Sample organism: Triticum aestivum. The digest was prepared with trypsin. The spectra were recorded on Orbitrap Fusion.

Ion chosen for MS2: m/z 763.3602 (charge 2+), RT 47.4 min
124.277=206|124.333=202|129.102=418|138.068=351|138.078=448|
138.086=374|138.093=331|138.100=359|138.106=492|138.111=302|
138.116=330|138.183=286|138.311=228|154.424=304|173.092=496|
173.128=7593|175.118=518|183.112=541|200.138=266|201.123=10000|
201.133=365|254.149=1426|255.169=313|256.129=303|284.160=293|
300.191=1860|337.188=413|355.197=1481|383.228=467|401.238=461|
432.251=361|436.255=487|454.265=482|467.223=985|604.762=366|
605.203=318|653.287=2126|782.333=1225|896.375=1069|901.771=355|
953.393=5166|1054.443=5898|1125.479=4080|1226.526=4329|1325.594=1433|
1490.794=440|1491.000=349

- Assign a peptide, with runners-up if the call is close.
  {"TVVTATGNEGEYER": 0.99}

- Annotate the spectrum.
  175.12  y1
467.22  y3
653.29  y5
782.33  y6
896.38  y7
953.39  y8
1054.44  y9
1125.48  y10
1226.53  y11
1325.59  y12
201.12  b2
300.19  b3
401.24  b4
604.76  y11-H2O²⁺
183.11  b2-H2O
383.23  b4-H2O
454.27  b5-H2O
173.13  a2
173.09  internal TA

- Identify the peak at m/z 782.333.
  The signal at m/z 782.333 corresponds to y6, namely the last 6 residues (EGEYER), charge 1+.

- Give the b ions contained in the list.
  b2, b3 and b4.

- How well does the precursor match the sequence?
  +0.2 ppm, based on a calculated m/z of 763.3601.